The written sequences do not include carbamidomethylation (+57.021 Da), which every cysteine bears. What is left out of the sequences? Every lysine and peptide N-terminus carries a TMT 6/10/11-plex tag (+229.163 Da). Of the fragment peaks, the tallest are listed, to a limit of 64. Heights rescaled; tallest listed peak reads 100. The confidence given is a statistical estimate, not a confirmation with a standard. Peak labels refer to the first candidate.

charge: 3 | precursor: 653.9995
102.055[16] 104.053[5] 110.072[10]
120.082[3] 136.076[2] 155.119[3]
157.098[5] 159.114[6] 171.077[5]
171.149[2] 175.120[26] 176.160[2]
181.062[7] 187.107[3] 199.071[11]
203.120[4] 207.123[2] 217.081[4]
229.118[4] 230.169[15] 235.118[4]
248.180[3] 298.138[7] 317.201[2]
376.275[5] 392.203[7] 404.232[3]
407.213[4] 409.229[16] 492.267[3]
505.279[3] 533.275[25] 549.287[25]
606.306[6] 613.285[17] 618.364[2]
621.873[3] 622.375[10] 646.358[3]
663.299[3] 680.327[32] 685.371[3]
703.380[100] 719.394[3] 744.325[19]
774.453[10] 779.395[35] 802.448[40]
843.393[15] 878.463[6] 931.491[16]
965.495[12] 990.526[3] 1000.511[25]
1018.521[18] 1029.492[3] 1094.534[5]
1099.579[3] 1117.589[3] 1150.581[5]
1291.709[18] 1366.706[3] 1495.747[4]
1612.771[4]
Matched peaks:
175.120	y1 +R
409.229	y3 +PH
613.285	y5 +GM(+15.99)
744.325	y6 +M
843.393	y7 +V
1029.492	y9 +SV
317.201	b1 +S
404.232	b2 +S
533.275	b3 +E
646.358	b4 +L
703.380	b5 +G
802.448	b6 +V
931.491	b7 +E
1018.521	b8 +S
1117.589	b9 +V
392.203	y3-NH3
492.267	y4-CH4SO
549.287	y5-CH4SO
680.327	y6-CH4SO
779.395	y7-CH4SO
878.463	y8-CH4SO
965.495	y9-CH4SO
1094.534	y10-CH4SO
685.371	b5-H2O
1000.511	b8-H2O
1099.579	b9-H2O
505.279	a3
618.364	a4
774.453	a6
990.526	a8
157.098	GV internal
159.114	SV-CO internal
187.107	SV internal
199.071	SE-H2O internal
207.123	PH-CO internal
217.081	SE internal
229.118	VE internal
235.118	PH internal
102.055	immonium E
104.053	immonium M
110.072	immonium H
230.169	tag ion
Peptide call: SSELGVESVVMGM(+15.99)PHR
Match confidence: 0.98
Alternatives: none found
Modified residues: oxidation on M13
Intensity explained: 84%
Bonds covered: 13 of 15
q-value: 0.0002
Protein: 2-oxoglutarate dehydrogenase complex component E1 (NEMVEDRAFT_v1g189628, A7SGK7)
Position in protein: 231-246
Taxon: Nematostella vectensis
Precursor neutral mass: 1958.977 Da

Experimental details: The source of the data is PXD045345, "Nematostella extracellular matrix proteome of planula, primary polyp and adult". The analysed material came from Nematostella vectensis. Experimental condition: material: decellularized mesoglea (extracellular matrix). Digestion was done with trypsin. Spectrometer: Q Exactive.